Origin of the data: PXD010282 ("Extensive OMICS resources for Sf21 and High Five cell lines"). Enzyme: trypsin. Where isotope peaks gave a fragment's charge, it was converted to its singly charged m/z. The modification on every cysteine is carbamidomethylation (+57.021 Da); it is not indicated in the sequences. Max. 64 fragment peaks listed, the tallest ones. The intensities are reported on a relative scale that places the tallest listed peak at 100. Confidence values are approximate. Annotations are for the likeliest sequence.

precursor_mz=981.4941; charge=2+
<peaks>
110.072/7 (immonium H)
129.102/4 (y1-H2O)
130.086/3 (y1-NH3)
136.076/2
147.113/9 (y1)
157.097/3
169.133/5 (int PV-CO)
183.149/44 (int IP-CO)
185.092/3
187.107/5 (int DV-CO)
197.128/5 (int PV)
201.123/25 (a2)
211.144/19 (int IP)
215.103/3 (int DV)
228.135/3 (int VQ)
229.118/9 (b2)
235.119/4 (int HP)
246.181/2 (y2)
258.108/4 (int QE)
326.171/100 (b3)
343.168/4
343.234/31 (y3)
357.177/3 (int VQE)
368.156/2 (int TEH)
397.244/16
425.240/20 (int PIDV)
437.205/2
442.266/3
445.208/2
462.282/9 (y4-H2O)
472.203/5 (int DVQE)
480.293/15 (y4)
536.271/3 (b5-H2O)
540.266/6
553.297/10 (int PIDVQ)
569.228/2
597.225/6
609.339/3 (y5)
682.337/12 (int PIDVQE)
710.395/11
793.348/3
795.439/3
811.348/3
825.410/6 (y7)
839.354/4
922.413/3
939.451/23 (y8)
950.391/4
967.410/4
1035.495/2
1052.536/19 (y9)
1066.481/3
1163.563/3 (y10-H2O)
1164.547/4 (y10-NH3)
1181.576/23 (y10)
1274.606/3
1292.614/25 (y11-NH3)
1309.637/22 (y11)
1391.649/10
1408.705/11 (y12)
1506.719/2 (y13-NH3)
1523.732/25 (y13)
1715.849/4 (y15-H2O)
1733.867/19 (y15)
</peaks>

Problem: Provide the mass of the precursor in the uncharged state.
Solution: In daltons, 1960.974, from (m/z − 1.00728) × 2.

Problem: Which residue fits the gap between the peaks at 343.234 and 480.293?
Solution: Observed difference: 137.059. Matching residue: histidine (H). Residue mass: 137.059.

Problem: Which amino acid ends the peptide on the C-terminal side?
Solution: That is lysine (K).

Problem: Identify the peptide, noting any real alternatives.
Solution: DIPIDVQEINDTEHPVK
Estimated probability: 99%

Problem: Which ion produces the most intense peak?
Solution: Identity of m/z 326.171: b3 - the first 3 residues (DIP), charge 1+.

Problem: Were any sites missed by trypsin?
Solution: Missed cleavages: none.

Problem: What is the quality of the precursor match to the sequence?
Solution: Against the calculated m/z of 981.4944, the error is -0.3 ppm.

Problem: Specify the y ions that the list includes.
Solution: y1, y2, y3, y4, y5, y7, y8, y9, y10, y11, y12, y13 and y15.